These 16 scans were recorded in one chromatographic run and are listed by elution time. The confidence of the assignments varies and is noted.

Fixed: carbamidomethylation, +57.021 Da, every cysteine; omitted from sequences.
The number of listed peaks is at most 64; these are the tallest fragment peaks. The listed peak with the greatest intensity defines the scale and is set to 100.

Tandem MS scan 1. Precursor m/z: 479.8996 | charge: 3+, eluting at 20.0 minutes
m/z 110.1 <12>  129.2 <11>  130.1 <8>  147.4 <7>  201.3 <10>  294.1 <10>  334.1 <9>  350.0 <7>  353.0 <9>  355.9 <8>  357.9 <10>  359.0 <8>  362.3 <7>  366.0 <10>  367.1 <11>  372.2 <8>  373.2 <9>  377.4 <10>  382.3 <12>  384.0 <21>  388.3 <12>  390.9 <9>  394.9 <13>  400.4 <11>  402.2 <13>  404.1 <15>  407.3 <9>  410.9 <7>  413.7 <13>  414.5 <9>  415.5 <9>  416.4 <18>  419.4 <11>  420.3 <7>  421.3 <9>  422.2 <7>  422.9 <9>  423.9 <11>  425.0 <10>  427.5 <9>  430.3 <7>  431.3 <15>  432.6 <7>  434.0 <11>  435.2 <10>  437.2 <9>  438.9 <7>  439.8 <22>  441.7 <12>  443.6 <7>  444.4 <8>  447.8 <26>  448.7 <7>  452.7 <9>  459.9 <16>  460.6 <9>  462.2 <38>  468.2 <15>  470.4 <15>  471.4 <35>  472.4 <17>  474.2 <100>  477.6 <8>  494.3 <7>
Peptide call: no confident match
Observed mass: 1436.677 Da

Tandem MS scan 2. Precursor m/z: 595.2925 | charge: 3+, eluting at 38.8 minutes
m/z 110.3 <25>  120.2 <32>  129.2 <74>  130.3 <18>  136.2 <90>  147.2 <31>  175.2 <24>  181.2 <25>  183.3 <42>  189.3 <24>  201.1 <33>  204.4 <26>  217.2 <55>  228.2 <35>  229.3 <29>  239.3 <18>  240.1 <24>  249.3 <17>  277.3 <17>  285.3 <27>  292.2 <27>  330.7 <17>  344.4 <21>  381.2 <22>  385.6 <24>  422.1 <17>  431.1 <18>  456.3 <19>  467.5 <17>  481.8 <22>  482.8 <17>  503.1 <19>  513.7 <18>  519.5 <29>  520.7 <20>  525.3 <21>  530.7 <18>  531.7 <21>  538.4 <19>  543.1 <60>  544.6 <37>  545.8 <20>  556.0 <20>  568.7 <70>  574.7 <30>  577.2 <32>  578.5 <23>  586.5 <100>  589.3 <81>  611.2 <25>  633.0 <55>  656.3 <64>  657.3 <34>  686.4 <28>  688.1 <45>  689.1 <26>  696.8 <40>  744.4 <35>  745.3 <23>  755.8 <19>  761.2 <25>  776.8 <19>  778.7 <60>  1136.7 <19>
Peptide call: GAVYQKPPESDTESFK via the M+1 peak, probability 99%
Explained intensity: 35%
Cleavages seen: 9 of 15
Protein: Sterile alpha motif domain-containing protein 7 (Samd7, Q8C8Y5)
Taxon: Mus musculus
Observed mass: 1782.856 Da (M+1 peak)
Matched peaks:
mz,ion
120.2,Imm-F
129.2,b(2)
136.2,Imm-Y
147.2,y(1)
228.2,b(3)
277.3,y(2)-NH3
381.2,y(3)
519.5,b(5) or y(13)³⁺
568.7,y(10)²⁺
589.3,prec-H2O³⁺
611.2,y(5)
633.0,y(11)²⁺
696.8,y(12)²⁺
744.4,b(7)
778.7,y(13)²⁺
1136.7,y(10)

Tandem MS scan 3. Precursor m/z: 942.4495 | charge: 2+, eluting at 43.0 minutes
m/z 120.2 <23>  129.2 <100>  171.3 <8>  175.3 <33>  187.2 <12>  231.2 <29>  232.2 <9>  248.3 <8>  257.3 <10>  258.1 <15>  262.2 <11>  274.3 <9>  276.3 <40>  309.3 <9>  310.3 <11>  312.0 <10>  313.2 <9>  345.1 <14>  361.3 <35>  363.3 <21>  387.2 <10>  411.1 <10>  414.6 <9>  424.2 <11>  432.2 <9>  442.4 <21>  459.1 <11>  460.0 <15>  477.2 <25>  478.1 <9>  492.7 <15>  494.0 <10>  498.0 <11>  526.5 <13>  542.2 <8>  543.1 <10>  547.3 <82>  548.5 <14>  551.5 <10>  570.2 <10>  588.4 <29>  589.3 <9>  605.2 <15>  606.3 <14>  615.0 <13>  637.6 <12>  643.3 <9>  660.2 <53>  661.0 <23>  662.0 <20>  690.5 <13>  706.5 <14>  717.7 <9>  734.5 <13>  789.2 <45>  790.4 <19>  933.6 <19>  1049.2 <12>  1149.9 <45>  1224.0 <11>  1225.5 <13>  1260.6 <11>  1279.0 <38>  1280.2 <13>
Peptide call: KFSNQETCVEIGESVR via the M+1 peak, probability 85%
Explained intensity: 51%
Cleavages seen: 11 of 15
Observed mass: 1882.884 Da (M+1 peak)
Matched peaks:
mz,ion
120.2,Imm-F
175.3,y(1)
248.3,a(2)
257.3,y(2)-NH3
258.1,b(2)-H2O
274.3,y(2)
276.3,b(2)
361.3,y(3)
363.3,b(3)
477.2,b(4)
478.1,b(4)+i
547.3,y(5)
548.5,y(5)+i
588.4,b(5)-NH3
589.3,b(5)-NH3+i
605.2,b(5)
660.2,y(6)
706.5,a(6)
734.5,b(6)
789.2,y(7)
790.4,y(7)+i
1149.9,y(10)
1260.6,y(11)-H2O
1279.0,y(11)

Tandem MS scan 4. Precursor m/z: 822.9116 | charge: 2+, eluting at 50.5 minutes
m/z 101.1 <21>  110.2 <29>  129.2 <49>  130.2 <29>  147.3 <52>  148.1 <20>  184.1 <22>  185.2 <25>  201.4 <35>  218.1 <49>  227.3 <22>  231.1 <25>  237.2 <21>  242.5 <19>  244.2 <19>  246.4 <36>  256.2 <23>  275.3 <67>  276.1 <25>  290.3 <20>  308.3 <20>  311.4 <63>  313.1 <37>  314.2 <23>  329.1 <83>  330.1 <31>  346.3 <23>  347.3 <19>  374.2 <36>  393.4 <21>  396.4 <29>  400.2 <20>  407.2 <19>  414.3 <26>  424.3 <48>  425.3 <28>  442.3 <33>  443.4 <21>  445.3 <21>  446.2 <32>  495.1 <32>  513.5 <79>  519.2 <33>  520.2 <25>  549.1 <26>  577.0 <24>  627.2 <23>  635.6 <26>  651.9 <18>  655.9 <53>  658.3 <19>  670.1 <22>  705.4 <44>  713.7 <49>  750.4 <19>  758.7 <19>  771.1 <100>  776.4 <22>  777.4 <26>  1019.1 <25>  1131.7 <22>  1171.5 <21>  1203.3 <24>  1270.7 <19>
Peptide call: EAQLALGNAAADATEAK via the M+1 peak, probability 50% or EAQLALGN(deam)AAADATEAK, probability 35%
Protein: Laminin subunit gamma-1 (Lamc1, P02468)
Taxon: Mus musculus
Observed mass: 1643.809 Da (M+1 peak)
Matched peaks (first sequence):
mz,ion
129.2,y(1)-H2O
147.3,y(1)
218.1,y(2)
329.1,b(3)
414.3,a(4)
424.3,y(9)²⁺ or b(4)-H2O
442.3,b(4)
513.5,b(5)
519.2,y(5)
658.3,y(14)²⁺
705.4,y(7)
776.4,y(8)
1131.7,y(12)

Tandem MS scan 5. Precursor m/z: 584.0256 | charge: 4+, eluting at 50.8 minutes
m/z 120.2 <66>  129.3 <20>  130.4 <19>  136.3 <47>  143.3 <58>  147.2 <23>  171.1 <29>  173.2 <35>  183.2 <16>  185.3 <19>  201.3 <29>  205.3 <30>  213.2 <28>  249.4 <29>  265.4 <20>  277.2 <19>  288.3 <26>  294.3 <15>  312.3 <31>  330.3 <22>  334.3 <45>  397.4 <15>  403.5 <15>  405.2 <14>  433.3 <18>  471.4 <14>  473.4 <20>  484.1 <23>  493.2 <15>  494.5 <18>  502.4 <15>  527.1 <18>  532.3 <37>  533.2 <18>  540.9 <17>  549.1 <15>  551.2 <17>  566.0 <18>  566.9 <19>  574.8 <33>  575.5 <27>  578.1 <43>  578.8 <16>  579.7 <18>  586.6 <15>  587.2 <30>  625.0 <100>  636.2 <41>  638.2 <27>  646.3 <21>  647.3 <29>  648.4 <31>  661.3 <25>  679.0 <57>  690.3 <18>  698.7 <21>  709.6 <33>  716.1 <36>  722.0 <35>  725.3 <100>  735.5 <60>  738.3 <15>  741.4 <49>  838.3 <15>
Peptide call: EDGMEEVVGHTQGPLDGSLYAK via the M+1 peak, probability 45%
Observed mass: 2332.073 Da (M+1 peak)
Matched peaks:
mz,ion
136.3,Imm-Y
147.2,y(1)
433.3,b(4)
494.5,y(4)
574.8,y(11)²⁺
638.2,y(6)

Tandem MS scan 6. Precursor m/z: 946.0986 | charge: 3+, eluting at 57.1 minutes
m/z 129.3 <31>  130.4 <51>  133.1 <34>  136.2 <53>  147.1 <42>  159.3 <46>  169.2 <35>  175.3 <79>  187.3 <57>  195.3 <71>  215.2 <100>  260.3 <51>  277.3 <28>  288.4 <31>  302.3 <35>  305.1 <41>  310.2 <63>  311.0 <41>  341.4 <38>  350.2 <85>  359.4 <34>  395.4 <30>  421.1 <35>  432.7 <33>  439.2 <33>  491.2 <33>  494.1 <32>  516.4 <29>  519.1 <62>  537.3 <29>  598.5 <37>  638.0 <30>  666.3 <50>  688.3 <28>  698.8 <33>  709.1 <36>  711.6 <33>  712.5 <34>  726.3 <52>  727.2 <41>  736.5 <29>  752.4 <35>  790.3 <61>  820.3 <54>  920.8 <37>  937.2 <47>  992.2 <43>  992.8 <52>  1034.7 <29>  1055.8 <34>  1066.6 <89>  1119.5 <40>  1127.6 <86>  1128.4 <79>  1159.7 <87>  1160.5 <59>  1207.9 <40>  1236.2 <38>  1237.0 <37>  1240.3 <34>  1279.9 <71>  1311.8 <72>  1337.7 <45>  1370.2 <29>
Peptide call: VDSGCWM(ox)LYERPNYQ(deam)GHQYFLR, probability 45% or VDSGCWM(ox)LYERPN(deam)YQGHQYFLR, probability 35% or VDSGCWM(ox)LYERPNYQGHQ(deam)YFLR, probability 5% or VDSGCWM(ox)LYERPNYQGHQYFLR via the M+1 peak, probability 5%
Observed mass: 2835.274 Da
Matched peaks (first sequence):
mz,ion
136.2,Imm-Y
516.4,y(8)-H2O²⁺
519.1,b(5)
712.5,y(11)²⁺
726.3,y(5)
790.3,y(12)²⁺
992.8,y(15)²⁺
1055.8,b(17)²⁺
1066.6,y(16)²⁺
1159.7,y(17)²⁺
1311.8,y(20)²⁺

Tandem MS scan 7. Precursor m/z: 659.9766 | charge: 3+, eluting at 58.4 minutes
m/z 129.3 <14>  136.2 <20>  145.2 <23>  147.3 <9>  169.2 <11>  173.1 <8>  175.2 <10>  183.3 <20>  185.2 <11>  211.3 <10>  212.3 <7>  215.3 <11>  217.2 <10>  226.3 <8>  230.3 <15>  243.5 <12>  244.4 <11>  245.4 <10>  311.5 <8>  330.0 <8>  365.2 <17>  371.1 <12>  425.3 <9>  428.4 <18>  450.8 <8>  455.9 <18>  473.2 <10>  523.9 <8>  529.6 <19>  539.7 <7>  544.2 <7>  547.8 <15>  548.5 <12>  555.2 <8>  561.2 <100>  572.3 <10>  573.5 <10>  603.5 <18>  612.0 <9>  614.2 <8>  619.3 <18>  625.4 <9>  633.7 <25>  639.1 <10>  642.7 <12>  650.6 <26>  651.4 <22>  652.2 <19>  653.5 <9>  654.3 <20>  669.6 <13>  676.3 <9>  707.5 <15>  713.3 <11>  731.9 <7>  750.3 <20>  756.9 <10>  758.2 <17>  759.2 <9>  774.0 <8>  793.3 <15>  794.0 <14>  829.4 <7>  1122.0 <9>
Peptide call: EKANEDAVPLCMAEFPR via the M+1 peak, probability 85%
Explained intensity: 25%
Cleavages seen: 7 of 16
Protein: Alpha-ketoglutarate-dependent dioxygenase FTO (Fto, Q8BGW1)
Taxon: Mus musculus
Observed mass: 1976.908 Da (M+1 peak)
Matched peaks:
mz,ion
175.2,y(1)
455.9,y(7)²⁺
544.2,a(5)
555.2,b(5)-NH3
561.2,y(9)²⁺
572.3,b(5)
614.2,b(11)²⁺
619.3,y(5)
750.3,y(6)
758.2,b(7)
759.2,b(7)+i

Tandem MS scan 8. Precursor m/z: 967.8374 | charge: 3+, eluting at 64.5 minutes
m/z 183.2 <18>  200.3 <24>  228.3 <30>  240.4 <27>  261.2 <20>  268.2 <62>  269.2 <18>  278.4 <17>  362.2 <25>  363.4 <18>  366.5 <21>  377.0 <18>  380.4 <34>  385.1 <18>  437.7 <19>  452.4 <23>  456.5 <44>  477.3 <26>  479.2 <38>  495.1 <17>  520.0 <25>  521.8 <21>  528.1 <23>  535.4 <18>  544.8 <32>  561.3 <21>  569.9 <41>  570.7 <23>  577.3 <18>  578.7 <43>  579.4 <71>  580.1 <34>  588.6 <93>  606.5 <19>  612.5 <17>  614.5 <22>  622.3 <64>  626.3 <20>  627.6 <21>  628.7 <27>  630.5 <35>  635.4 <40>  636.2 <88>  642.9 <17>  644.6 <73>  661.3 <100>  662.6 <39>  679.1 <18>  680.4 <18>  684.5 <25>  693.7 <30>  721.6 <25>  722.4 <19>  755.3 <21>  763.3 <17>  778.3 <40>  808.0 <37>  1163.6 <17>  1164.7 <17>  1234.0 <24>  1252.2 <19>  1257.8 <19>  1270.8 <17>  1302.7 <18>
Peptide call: QVASHVGLHSASIPGILALDLCPSDTNK via the M+1 peak, probability 55%
Observed mass: 2900.490 Da (M+1 peak)
Matched peaks:
mz,ion
200.3,a(2)
228.3,b(2)
261.2,y(2)
362.2,y(3)
477.3,y(4)
622.3,b(6)
644.6,b(13)²⁺
661.3,y(6)
721.6,b(15)²⁺
778.3,b(16)²⁺

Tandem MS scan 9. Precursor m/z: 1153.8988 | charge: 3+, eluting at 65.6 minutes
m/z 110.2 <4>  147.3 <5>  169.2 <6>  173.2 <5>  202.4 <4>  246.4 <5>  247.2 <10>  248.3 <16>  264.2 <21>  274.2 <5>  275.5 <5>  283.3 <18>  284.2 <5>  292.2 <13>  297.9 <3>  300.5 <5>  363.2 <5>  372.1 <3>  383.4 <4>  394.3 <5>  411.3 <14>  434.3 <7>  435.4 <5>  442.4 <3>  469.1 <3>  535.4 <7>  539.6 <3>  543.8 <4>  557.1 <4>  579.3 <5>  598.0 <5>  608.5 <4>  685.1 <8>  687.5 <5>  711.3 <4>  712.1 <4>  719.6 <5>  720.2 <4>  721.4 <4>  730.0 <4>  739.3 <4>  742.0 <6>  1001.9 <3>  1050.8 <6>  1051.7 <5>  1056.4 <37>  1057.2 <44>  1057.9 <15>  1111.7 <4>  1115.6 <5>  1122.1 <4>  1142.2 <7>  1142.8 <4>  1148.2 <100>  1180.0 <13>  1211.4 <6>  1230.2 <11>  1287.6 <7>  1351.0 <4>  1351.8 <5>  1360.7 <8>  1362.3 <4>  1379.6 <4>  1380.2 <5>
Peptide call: QYPANQGQDVEYLVTGTHPYPAGPGVALTADTK via the M+1 peak, probability 20% or QYPANQGQ(deam)DVEYLVTGTHPYPAGPGVALTADTK, probability 10%
Observed mass: 3458.675 Da (M+1 peak)
Matched peaks (first sequence):
mz,ion
110.2,Imm-H
147.3,y(1)
248.3,y(2)
264.2,a(2)
274.2,b(2)-H2O
292.2,b(2)
363.2,y(3)
434.3,y(4)
442.4,b(4)-H2O
535.4,y(5)
719.6,y(7)
1056.4,y(31)³⁺
1180.0,y(23)²⁺ or b(21)²⁺
1351.0,y(26)²⁺

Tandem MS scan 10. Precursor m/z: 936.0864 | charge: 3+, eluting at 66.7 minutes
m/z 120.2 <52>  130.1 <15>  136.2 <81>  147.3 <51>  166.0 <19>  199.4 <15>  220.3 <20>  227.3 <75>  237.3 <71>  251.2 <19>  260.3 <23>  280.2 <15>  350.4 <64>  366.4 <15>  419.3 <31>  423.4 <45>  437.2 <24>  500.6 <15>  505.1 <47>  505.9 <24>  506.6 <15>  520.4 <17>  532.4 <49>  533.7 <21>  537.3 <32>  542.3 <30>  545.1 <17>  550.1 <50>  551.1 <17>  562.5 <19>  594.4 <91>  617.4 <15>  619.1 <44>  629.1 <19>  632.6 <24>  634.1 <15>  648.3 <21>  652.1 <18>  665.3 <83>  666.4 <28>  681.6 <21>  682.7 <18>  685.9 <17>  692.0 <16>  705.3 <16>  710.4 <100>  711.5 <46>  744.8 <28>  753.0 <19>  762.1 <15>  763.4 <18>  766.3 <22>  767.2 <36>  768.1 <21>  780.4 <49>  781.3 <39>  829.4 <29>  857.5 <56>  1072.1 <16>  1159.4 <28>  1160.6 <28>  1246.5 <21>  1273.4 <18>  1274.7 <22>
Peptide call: VHLSICFPEYDGNNSYEDAGNYIK via the M+1 peak, probability 60% or VHLSICFPEYDGN(deam)NSYEDAGNYIK, probability 20% or VHLSICFPEYDGNN(deam)SYEDAGNYIK, probability 10%
Protein: Guanine nucleotide-binding protein G(t) subunit alpha-2 (Gnat2, P50149)
Taxon: Mus musculus
Observed mass: 2805.237 Da (M+1 peak)
Matched peaks (first sequence):
mz,ion
120.2,Imm-F
130.1,y(1)-NH3
136.2,Imm-Y
147.3,y(1)
237.3,b(2)
260.3,y(2)
350.4,b(3)
419.3,b(4)-H2O
423.4,y(3)
437.2,b(4)
520.4,y(4)-NH3
532.4,b(5)-H2O
537.3,y(4)
542.3,b(9)²⁺
594.4,y(5)
648.3,y(6)-NH3
665.3,y(6)
666.4,y(6)+i
681.6,b(11)²⁺
710.4,b(6)
711.5,b(6)+i
763.4,y(7)-NH3
767.2,b(13)²⁺
780.4,y(7)
857.5,b(7)
1159.4,y(10)
1246.5,b(10)
1273.4,y(11) or b(22)²⁺

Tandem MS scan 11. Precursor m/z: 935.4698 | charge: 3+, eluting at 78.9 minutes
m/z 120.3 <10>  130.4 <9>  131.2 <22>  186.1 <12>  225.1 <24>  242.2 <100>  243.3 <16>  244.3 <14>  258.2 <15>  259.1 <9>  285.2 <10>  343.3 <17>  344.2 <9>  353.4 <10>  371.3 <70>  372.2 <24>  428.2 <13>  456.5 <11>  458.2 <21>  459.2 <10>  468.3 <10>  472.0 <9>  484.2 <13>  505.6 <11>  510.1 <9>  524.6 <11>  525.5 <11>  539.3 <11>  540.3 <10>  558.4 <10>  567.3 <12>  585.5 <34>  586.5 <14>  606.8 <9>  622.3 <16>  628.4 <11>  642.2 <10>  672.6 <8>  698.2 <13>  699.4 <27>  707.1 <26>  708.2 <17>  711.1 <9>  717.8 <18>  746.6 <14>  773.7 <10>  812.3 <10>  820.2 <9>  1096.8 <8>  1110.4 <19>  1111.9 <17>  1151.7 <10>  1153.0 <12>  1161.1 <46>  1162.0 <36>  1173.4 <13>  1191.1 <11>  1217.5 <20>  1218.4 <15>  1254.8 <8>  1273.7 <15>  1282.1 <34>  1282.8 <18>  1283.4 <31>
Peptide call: LQELTGSEGQVFMEN(deam)VTQLLQSSHK, probability 35% or LQELTGSEGQ(deam)VFMENVTQLLQSSHK, probability 25% or LQELTGSEGQVFMENVTQ(deam)LLQSSHK, probability 15%
The fragments leave the site open.
Observed mass: 2803.388 Da
Matched peaks (first sequence):
mz,ion
120.3,Imm-F
186.1,y(3)²⁺ or b(3)²⁺
225.1,b(2)-NH3
242.2,b(2)
343.3,a(3)
371.3,y(3) or b(3)
458.2,y(4)
484.2,b(4)
585.5,b(5)
628.4,y(11)²⁺
699.4,y(6)
711.1,b(13)²⁺
1110.4,b(20)²⁺ or y(20)²⁺
1161.1,y(21)²⁺
1282.1,y(23)²⁺

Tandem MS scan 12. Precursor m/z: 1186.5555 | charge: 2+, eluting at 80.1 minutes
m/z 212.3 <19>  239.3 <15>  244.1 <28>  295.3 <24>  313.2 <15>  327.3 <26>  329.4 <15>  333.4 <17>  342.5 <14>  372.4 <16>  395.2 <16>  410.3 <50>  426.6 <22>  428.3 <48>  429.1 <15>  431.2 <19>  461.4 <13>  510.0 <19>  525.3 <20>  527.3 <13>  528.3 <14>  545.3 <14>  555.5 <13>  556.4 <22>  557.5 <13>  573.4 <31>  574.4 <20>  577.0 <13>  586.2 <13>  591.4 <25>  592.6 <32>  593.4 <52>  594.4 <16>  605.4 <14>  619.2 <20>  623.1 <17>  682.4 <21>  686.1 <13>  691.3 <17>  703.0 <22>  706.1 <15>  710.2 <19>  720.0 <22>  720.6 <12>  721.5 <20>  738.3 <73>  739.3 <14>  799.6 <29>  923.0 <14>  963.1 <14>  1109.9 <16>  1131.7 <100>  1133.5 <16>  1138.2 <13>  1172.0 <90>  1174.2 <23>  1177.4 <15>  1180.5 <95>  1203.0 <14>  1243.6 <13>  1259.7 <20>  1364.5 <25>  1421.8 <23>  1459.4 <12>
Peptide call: DPNTYFIVGTAMVYPEEAEPK via the M+1 peak, probability 20% or DPN(deam)TYFIVGTAMVYPEEAEPK, probability 5%
The extra dalton could be deamidation or an isotope peak.
Observed mass: 2371.096 Da (M+1 peak)
Matched peaks (first sequence):
mz,ion
244.1,y(2)
327.3,b(3)
410.3,b(4)-H2O
428.3,b(4)
429.1,b(4)+i
555.5,y(5)-H2O
556.4,y(5)-NH3
573.4,y(5)
591.4,b(5)
721.5,b(6)-NH3
738.3,b(6)
739.3,b(6)+i
799.6,y(7)
1177.4,prec-H2O²⁺
1421.8,y(13)

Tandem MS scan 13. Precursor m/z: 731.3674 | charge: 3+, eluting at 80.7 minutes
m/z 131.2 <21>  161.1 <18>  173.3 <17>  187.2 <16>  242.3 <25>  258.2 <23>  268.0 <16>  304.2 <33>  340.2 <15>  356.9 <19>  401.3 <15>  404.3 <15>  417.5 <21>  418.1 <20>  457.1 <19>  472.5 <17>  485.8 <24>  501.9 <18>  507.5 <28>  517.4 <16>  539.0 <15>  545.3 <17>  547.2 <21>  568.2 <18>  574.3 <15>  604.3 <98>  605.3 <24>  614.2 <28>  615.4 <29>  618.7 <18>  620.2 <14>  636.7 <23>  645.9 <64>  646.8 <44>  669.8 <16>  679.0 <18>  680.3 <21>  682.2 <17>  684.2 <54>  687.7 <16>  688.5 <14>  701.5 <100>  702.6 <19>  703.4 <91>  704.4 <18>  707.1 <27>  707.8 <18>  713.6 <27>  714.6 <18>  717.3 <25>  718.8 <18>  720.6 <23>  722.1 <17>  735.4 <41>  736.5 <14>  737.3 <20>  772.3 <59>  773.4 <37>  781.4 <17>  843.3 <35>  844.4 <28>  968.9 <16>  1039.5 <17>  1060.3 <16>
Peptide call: GHGTYMGEEKLIASVAGSVER via the M+1 peak, probability 65%
Observed mass: 2191.080 Da (M+1 peak)
Matched peaks:
mz,ion
304.2,y(2)
547.2,y(5)
568.2,b(17)³⁺
615.4,y(12)²⁺
680.3,y(13)²⁺
717.3,y(7)

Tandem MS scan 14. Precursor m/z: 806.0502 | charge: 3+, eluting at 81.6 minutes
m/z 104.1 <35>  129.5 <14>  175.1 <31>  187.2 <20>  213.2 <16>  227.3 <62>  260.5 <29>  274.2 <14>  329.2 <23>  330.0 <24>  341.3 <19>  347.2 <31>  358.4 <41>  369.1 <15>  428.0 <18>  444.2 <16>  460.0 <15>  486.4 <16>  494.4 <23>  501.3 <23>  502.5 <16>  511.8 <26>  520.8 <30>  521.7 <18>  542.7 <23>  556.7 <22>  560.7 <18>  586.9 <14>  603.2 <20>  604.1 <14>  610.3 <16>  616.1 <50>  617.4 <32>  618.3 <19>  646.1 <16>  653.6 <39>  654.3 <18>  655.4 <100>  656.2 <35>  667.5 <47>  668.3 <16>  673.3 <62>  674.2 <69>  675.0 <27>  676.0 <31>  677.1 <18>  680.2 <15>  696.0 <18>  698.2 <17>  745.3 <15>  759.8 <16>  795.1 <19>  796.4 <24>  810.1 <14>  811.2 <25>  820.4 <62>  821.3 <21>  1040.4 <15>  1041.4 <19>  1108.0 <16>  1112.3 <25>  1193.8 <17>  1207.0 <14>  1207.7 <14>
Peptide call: LADELHMPSLPEMMFGDN(deam)VLR, probability 25% or VSCLGVTDDGMAVATGSWDSFLK, probability 5%
More than one peptide fits the precursor and some of the fragments.
Observed mass: 2415.129 Da
Matched peaks (first sequence):
mz,ion
104.1,Imm-M
175.1,y(1)
603.2,b(11)²⁺
655.4,y(11)²⁺
667.5,b(12)²⁺
674.2,y(6)

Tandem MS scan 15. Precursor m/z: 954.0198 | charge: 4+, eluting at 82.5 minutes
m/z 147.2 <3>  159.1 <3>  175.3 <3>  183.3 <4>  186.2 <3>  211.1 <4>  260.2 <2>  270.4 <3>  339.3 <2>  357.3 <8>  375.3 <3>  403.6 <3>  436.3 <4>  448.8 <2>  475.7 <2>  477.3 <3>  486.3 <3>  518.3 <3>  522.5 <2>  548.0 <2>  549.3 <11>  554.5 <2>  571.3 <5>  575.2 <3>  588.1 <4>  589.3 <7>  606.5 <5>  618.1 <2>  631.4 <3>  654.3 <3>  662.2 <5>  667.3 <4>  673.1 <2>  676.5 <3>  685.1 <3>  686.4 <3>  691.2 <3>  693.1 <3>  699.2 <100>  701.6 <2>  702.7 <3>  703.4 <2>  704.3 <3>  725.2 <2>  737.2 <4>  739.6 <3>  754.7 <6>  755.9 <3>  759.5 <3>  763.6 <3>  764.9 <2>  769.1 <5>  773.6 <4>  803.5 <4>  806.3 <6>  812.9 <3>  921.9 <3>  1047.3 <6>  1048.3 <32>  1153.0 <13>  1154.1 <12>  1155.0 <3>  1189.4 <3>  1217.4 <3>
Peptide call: LSSSFGNLDPFGTGQPLPPLQIPQQSAQHSIVLPLK via the M+1 peak, probability 70% or LSSSFGNLDPFGTGQPLPPLQIPQQSAQ(deam)HSIVLPLK, probability 5% or LSSSFGNLDPFGTGQPLPPLQ(deam)IPQQSAQHSIVLPLK, probability 5%
Protein: Protein transport protein Sec31A (Sec31a, Q3UPL0)
Taxon: Mus musculus
Observed mass: 3812.050 Da (M+1 peak)
Matched peaks (first sequence):
mz,ion
147.2,y(1)
339.3,y(3)-H2O
375.3,b(4)
522.5,b(5)
699.2,y(19)³⁺
806.3,b(8)
1153.0,y(21)²⁺

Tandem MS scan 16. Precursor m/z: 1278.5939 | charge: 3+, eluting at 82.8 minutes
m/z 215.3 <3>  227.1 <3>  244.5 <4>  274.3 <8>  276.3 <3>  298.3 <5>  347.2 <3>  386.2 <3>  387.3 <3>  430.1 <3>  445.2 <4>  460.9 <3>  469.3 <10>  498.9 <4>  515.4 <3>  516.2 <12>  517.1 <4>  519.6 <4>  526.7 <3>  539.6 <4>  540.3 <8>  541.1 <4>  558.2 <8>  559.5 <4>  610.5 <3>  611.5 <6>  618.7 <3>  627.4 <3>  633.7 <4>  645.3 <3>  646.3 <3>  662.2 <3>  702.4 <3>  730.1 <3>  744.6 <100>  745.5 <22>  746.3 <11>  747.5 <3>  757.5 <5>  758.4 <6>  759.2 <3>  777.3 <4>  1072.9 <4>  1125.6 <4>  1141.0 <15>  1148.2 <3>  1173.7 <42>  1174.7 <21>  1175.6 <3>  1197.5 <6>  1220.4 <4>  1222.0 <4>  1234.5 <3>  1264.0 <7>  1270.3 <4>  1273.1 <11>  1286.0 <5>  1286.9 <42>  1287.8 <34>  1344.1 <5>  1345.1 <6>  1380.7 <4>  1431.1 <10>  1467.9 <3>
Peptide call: EIEDAAQFATADPEPPLEELGYHIYSSDPPFEVR(cit), probability 35%
Observed mass: 3832.760 Da
Matched peaks:
mz,ion
215.3,a(2)
276.3,y(4)²⁺
386.2,y(3)-H2O
387.3,y(3)-NH3
469.3,b(4)-H2O
540.3,b(5)-H2O
558.2,b(5)
757.5,b(7)
1173.7,y(20)²⁺
1197.5,y(10)
1286.9,y(22)²⁺
1344.1,y(23)²⁺

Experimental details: The origin of the sample is Mus musculus. The study profiles the retinal proteome of three inherited retinal degeneration mouse models (rd10, RhoP23H/WT and Rpe65 knockout) against age- and sex-matched wild-type mice to find shared disease pathways and drug targets in retinitis pigmentosa. Cohorts were raised at two institutions and measured in three facilities with data-dependent or data-independent acquisition. The runs here are P23H heterozygous retinas from one data-dependent acquisition cohort. Experimental condition: material: retina; genotype: RhoP23H/WT heterozygous; health: retinitis pigmentosa model (autosomal dominant). Peptides were generated by digestion with trypsin. How were the spectra acquired? On Orbitrap Fusion Lumos, using HCD. Fragment tolerance: 0.5 m/z.